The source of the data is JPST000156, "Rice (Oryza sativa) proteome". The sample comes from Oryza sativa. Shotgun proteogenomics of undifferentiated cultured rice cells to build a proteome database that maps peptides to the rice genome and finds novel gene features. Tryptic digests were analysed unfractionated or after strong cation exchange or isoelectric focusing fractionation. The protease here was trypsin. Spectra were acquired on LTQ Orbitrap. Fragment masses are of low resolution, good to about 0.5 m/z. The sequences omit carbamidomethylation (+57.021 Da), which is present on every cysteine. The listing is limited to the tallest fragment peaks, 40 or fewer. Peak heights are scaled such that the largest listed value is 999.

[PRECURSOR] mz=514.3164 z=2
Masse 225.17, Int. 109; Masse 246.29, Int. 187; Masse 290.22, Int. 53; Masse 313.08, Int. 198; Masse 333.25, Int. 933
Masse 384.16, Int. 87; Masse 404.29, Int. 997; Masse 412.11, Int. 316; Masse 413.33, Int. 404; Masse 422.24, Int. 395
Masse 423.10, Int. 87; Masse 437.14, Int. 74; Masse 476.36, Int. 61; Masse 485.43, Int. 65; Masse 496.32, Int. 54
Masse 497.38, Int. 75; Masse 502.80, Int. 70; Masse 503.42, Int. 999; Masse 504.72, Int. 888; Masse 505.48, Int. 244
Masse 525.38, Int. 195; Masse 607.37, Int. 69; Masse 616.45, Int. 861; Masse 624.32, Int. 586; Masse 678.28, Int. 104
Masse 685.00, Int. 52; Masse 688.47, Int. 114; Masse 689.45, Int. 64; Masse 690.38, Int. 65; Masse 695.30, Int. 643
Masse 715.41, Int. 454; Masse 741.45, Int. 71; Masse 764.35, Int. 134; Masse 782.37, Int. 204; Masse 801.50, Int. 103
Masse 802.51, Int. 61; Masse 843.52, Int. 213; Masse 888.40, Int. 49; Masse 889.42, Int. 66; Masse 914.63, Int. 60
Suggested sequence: IAQVLVASAR
Match confidence: 99%
Close rivals: -
Modified residues: none
Theoretical neutral mass: 1026.6186 Da
Mass error: -0.3 ppm
Residues the ladder does not order: A9-R10
Assignments: {"y5": 503.42, "y4": 404.29, "y3": 333.25, "y6": 616.45, "b7": 695.30, "b6": 624.32, "y7": 715.41, "y8²⁺": 422.24, "b4": 412.11, "y8": 843.52, "b8": 782.37, "b3": 313.08, "b5": 525.38, "y2": 246.29, "b8-H2O": 764.35, "b7-NH3": 678.28, "a4": 384.16, "a5": 497.38, "b6-NH3": 607.37, "y5-H2O": 485.43, "y9": 914.63}